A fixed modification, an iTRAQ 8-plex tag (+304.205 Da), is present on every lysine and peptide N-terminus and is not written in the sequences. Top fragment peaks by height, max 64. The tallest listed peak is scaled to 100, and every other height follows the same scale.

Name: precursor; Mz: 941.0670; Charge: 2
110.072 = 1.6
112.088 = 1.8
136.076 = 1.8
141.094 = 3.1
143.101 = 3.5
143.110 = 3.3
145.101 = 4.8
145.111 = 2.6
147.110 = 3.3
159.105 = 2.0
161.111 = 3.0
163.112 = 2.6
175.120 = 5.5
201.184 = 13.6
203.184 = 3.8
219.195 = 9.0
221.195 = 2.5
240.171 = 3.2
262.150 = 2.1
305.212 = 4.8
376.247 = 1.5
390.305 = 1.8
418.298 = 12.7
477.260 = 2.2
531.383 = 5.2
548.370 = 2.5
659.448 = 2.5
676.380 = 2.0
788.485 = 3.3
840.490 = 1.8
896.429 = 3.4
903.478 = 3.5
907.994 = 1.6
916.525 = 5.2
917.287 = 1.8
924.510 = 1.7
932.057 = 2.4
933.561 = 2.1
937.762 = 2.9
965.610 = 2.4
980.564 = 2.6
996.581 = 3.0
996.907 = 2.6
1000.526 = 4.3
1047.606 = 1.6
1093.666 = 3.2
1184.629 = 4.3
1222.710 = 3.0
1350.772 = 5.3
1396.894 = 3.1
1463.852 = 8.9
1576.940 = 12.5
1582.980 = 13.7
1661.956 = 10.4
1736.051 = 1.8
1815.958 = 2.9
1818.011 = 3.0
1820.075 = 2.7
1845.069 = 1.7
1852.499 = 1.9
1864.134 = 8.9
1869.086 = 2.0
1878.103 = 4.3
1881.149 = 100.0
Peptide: LLQEQGTKTVR
Posterior probability: 0.99
Precursor mass error: -5.9 ppm
Cleavages seen: 6 of 10
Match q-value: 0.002
Precursor neutral mass: 1880.119 Da
Peak labels:
110.072 = 1.6 (n/a)
112.088 = 1.8 (immonium R-NH3)
136.076 = 1.8 (n/a)
141.094 = 3.1 (n/a)
143.101 = 3.5 (n/a)
143.110 = 3.3 (n/a)
145.101 = 4.8 (n/a)
145.111 = 2.6 (n/a)
147.110 = 3.3 (n/a)
159.105 = 2.0 (n/a)
161.111 = 3.0 (n/a)
163.112 = 2.6 (n/a)
175.120 = 5.5 (y1)
201.184 = 13.6 (n/a)
203.184 = 3.8 (n/a)
219.195 = 9.0 (n/a)
221.195 = 2.5 (n/a)
240.171 = 3.2 (n/a)
262.150 = 2.1 (n/a)
305.212 = 4.8 (cleaved tag)
376.247 = 1.5 (n/a)
390.305 = 1.8 (a1)
418.298 = 12.7 (b1)
477.260 = 2.2 (n/a)
531.383 = 5.2 (b2)
548.370 = 2.5 (n/a)
659.448 = 2.5 (b3)
676.380 = 2.0 (n/a)
788.485 = 3.3 (b4)
840.490 = 1.8 (n/a)
896.429 = 3.4 (n/a)
903.478 = 3.5 (n/a)
907.994 = 1.6 (n/a)
916.525 = 5.2 (n/a)
917.287 = 1.8 (n/a)
924.510 = 1.7 (n/a)
932.057 = 2.4 (n/a)
933.561 = 2.1 (n/a)
937.762 = 2.9 (n/a)
965.610 = 2.4 (y6)
980.564 = 2.6 (n/a)
996.581 = 3.0 (n/a)
996.907 = 2.6 (n/a)
1000.526 = 4.3 (n/a)
1047.606 = 1.6 (n/a)
1093.666 = 3.2 (y7)
1184.629 = 4.3 (n/a)
1222.710 = 3.0 (y8)
1350.772 = 5.3 (y9)
1396.894 = 3.1 (n/a)
1463.852 = 8.9 (y10)
1576.940 = 12.5 (n/a)
1582.980 = 13.7 (n/a)
1661.956 = 10.4 (n/a)
1736.051 = 1.8 (n/a)
1815.958 = 2.9 (n/a)
1818.011 = 3.0 (n/a)
1820.075 = 2.7 (n/a)
1845.069 = 1.7 (n/a)
1852.499 = 1.9 (n/a)
1864.134 = 8.9 (n/a)
1869.086 = 2.0 (n/a)
1878.103 = 4.3 (n/a)
1881.149 = 100.0 (prec)

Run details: Species of origin: Homo sapiens. Sample details: material: wound scraping; clinical group: neuropathic diabetic foot ulcer. Protease used: trypsin. Measured on Q Exactive. Where isotope peaks gave a fragment's charge, it was converted to its singly charged m/z.